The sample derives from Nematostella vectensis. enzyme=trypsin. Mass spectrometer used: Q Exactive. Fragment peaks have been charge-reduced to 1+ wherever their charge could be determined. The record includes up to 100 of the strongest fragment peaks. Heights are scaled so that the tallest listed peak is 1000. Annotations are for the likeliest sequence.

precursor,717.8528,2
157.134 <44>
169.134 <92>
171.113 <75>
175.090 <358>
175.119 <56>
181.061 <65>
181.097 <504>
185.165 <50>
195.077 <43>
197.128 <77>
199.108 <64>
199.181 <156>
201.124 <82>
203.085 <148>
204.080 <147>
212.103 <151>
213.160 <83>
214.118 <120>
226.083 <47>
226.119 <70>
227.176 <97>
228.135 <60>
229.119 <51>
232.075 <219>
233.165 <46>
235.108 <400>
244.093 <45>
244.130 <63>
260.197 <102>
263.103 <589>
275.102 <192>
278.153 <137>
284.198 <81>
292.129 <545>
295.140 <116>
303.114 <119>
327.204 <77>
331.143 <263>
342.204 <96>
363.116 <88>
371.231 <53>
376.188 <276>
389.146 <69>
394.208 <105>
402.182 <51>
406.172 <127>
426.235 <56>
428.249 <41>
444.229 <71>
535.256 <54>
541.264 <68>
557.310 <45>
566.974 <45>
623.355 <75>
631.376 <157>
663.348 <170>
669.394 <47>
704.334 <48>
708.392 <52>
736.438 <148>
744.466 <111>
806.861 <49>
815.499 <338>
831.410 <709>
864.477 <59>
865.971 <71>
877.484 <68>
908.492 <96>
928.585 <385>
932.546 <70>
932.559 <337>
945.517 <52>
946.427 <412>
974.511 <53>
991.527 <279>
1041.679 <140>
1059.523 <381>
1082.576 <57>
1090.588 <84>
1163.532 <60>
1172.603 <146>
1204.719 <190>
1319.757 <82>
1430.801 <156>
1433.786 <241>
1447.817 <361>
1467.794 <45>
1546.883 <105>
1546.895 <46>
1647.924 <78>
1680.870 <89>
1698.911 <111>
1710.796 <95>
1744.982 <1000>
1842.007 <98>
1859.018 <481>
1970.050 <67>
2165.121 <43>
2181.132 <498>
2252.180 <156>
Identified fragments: 831.410 (y7), 946.427 (y8), 1059.523 (y9), 1172.603 (y10), 263.103 (b2), 376.188 (b3), 235.108 (a2)
Best candidate: DFLLDPEELESK (0.90)
Mods: none
Monoisotopic mass: 1433.6926 Da
Precursor mass error: -1.1 ppm
Matched intensity: 19%
Backbone bonds with an ion: 4 of 11
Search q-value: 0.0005
Organism: Nematostella vectensis
Residues whose order the peaks leave open: D1-F2, P6-K12